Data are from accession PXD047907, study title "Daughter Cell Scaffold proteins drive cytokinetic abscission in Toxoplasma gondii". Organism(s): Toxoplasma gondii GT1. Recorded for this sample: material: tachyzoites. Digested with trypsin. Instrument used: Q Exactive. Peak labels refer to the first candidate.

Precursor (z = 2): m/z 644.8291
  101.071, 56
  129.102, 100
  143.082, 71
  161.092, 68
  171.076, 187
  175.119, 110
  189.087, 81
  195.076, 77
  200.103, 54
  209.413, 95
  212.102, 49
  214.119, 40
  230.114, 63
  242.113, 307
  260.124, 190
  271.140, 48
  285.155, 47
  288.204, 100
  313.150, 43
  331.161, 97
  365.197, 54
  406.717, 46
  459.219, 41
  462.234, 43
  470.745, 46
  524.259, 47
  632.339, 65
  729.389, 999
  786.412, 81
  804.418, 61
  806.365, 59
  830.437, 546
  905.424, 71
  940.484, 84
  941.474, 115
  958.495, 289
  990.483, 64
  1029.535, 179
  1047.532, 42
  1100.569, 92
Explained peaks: 175.119 = y1 | 288.204 = y2 | 632.339 = y5 | 729.389 = y6 | 365.197 = y6(2+) | 830.437 = y7 | 958.495 = y8 | 1029.535 = y9 | 1100.569 = y10 | 189.087 = b2 | 260.124 = b3 | 331.161 = b4 | 459.219 = b5 | 406.717 = y7-H2O(2+) | 940.484 = y8-H2O | 941.474 = y8-NH3 | 470.745 = y8-H2O(2+) | 171.076 = b2-H2O | 242.113 = b3-H2O | 313.150 = b4-H2O | 161.092 = a2 | 143.082 = int. AA | 200.103 = int. AQ | 212.102 = int. QT-H2O | 230.114 = int. QT | 271.140 = int. AAQ | 101.071 = Q immonium
Interpretation: TSAAQTPSQELR, 0.99
Chemical formula: C52H89N17O21 | Calculated monoisotopic mass: 1287.6419 Da | Error: +1.4 ppm | Explained intensity: 83% | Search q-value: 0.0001 | Protein: PWI domain-containing protein (TGGT1_270770, S7WD91) | Position in protein: 618-629 | Protein's organism: Toxoplasma gondii | Neutral mass: 1287.644 Da | Residues whose order the peaks leave open: T1-S2, S8-E10